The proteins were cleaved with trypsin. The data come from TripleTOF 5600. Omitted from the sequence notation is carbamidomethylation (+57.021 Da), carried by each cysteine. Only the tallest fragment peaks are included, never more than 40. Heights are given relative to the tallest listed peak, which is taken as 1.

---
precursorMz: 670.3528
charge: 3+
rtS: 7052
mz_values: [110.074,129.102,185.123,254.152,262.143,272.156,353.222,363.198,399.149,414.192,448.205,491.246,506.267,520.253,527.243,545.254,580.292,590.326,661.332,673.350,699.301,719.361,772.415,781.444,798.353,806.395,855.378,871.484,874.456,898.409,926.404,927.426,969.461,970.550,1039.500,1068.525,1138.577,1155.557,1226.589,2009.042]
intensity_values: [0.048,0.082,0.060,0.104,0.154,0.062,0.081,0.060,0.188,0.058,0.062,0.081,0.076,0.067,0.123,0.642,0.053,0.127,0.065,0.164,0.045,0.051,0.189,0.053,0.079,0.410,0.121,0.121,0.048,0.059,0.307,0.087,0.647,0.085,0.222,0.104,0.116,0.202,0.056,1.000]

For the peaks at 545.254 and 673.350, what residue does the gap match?
The step is 128.096; lysine (K) has residue mass 128.095 and matches it.

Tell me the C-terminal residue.
Lysine, symbol K.

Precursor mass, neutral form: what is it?
Using (m/z − 1.00728) × 3, the mass is 2008.037 Da.

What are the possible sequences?
- SMTQHNVGALVVVKPGEDK	99%

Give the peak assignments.
y1-H2O 129.102, y2 262.143, PGED internal 399.149, y4 448.205, b10^2+ 520.253, y5-H2O 527.243, y5 545.254, y6 673.350, b6 699.301, y7 772.415, b15^2+ 781.444, b7 798.353, b8 855.378, y8 871.484, b17^2+ 874.456, b9 926.404, y9 970.550, b10 1039.500, b11 1138.577, precursor 2009.042